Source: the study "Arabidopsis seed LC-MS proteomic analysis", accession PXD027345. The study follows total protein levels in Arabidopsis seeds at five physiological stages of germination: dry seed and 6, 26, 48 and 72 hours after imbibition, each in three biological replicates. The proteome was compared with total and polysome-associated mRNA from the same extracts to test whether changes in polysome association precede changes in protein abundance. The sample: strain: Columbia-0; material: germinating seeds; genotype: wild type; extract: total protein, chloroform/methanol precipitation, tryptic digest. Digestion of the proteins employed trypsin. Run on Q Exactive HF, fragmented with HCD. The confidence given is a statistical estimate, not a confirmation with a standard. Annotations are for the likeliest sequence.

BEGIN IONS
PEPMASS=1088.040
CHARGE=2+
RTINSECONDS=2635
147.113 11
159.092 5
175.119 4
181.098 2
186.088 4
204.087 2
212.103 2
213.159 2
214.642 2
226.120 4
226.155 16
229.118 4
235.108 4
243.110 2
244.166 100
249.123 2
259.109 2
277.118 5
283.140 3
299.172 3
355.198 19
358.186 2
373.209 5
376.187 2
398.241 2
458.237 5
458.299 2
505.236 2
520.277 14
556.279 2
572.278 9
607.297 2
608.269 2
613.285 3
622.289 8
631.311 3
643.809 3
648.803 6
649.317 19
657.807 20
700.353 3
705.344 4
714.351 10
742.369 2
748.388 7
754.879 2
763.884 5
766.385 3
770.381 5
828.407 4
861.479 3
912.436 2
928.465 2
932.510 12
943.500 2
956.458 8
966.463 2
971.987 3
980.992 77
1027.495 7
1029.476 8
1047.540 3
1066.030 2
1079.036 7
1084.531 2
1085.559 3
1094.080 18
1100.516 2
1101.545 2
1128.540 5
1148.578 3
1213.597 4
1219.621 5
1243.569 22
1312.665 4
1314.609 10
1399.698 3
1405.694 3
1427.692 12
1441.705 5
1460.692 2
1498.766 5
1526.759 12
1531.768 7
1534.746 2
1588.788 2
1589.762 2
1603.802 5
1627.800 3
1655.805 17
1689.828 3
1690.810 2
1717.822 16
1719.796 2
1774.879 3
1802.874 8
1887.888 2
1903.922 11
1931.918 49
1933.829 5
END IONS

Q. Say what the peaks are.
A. 147.113 y1, 244.166 y2, 373.209 y3, 520.277 y4, 649.317 y5, 748.388 y6, 861.479 y7, 932.510 y8, 1047.540 y9, 1148.578 y10, 1219.621 y11, 1405.694 y12, 1603.802 y14, 980.992 y17 2+, 458.237 b4, 572.278 b5, 770.381 b7, 956.458 b8, 1027.495 b9, 1128.540 b10, 1243.569 b11, 622.289 b11 2+, 1314.609 b12, 657.807 b12 2+, 1427.692 b13, 714.351 b13 2+, 1526.759 b14, 763.884 b14 2+, 1655.805 b15, 828.407 b15 2+, 1802.874 b16, 1931.918 b17, 966.463 b17 2+, 226.155 y2-H2O, 355.198 y3-H2O, 631.311 y5-H2O, 928.465 y16-H2O 2+, 971.987 y17-H2O 2+, 613.285 b11-H2O 2+, 648.803 b12-H2O 2+, 705.344 b13-H2O 2+, 754.879 b14-H2O 2+, 1399.698 a13, 1498.766 a14, 1627.800 a15, 1774.879 a16, 1903.922 a17, 1079.036 precursor-H2O 2+, 212.103 int NP, 213.159 int LV, 229.118 int VE, 249.123 int EF-CO, 259.109 int EF-H2O, 277.118 int EF, 358.186 int SRN, 376.187 int VEF, 159.092 imm. W

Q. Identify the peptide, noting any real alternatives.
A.
- VDSRNPTWATDALVEFEPK (prob. 99%)

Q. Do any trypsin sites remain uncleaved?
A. 1 found, after R4.